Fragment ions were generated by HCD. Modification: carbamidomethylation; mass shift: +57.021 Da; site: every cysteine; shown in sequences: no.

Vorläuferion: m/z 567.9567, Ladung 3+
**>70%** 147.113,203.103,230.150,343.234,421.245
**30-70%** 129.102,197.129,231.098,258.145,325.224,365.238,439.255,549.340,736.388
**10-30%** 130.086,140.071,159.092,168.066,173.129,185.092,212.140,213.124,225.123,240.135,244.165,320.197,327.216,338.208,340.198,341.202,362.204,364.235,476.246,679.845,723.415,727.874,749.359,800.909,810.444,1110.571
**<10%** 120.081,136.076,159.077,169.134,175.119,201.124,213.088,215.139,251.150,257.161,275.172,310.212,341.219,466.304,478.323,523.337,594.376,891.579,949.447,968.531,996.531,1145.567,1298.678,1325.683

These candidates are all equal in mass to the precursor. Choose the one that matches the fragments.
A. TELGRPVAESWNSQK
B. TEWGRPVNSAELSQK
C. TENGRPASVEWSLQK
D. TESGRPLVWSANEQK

The answer is TELGRPVAESWNSQK, option A. Matching b and y ions: 11 for A, 6 for B, 5 for C and 5 for D.

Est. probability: 99%
Ions assigned:
* 129.102 = y1-H2O+
* 130.086 = y1-NH3+
* 147.113 = y1+
* 159.092 = immonium W
* 203.103 = a2+
* 213.088 = b2-H2O+
* 231.098 = b2+
* 257.161 = y2-H2O+
* 258.145 = y2-NH3+
* 275.172 = y2+
* 327.216 = int(LGR)
* 362.204 = y3+
* 476.246 = y4+
* 679.845 = y12++
* 727.874 = y13-NH3++
* 736.388 = y13++
* 749.359 = y6+
* 800.909 = y14++
* 949.447 = y8+
* 1145.567 = y10+